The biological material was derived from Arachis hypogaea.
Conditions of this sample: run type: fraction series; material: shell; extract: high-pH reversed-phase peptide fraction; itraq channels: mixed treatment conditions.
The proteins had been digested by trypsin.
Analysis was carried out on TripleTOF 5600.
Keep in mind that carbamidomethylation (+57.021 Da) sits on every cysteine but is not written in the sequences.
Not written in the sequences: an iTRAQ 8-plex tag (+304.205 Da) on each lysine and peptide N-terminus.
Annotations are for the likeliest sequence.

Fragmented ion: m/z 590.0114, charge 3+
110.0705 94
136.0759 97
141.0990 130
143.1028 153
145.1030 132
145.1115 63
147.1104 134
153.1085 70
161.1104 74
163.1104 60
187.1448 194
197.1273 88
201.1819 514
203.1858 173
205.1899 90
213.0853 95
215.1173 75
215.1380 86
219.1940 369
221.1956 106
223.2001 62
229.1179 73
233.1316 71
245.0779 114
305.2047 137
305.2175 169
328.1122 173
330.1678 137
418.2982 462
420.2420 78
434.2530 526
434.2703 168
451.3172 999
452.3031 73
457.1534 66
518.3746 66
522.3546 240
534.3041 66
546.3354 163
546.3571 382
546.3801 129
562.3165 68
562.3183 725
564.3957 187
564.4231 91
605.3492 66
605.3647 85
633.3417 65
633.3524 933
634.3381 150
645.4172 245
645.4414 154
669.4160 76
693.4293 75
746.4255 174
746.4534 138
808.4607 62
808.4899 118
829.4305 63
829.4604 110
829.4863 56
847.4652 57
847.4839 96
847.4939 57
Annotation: y1 (451.32); y2 (564.40); y4 (808.46); b1 (434.25); b2 (562.32); b3 (633.35); b4 (746.43); b5 (847.48); b5-18 (829.46); a3 (605.35)
Call: EQAITLDEIK
Posterior probability: 99%
Close rivals: nothing close
PTMs: only the fixed ones
Precursor error: -6.5 ppm
From protein: Ferredoxin-thioredoxin reductase catalytic chain, chloroplastic (Ahy_A05g022461, A0A445D116)
Residues: 132-141
Taxon: Arachis hypogaea